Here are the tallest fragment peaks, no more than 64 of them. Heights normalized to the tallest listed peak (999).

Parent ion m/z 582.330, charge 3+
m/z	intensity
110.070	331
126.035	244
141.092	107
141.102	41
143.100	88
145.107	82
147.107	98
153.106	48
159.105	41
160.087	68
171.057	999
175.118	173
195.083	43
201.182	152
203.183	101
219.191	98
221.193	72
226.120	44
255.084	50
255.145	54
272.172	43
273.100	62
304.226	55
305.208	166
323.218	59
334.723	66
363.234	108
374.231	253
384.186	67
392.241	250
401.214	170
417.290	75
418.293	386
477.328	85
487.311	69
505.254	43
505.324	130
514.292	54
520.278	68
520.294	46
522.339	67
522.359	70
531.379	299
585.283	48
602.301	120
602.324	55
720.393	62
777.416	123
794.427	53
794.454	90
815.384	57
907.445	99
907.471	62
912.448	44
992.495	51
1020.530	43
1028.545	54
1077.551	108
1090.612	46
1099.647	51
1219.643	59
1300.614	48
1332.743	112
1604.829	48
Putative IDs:
  [iTRAQ8plex]-ILHGLGFTPAMQR [0.99]
Theoretical neutral mass: 1743.9761 Da
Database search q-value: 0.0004
Taxon: Mus musculus
Peaks accounted for:
110.070 → Imm-H
175.118 → y1
334.723 → b3^2
363.234 → b4^2
418.293 → b1
505.254 → y4
531.379 → b2
585.283 → y5-NH3
602.301 → y5
777.416 → b12-NH3^2
907.445 → y8
1020.530 → y9
1077.551 → y10

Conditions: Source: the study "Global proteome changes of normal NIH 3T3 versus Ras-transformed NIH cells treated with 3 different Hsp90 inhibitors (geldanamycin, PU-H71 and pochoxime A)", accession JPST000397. The sample analysed here came from Mus musculus. Sample conditions: material: cultured fibroblast cells; time: 24 h treatment; medium: DMEM with 10% fetal bovine serum; mixed in run: normal NIH-3T3 and Ras-transformed NIH-3T3 cells treated with vehicle (DMSO), geldanamycin, PU-H71 or pochoxime A. The digestion used trypsin. The peptides were measured on TripleTOF 5600.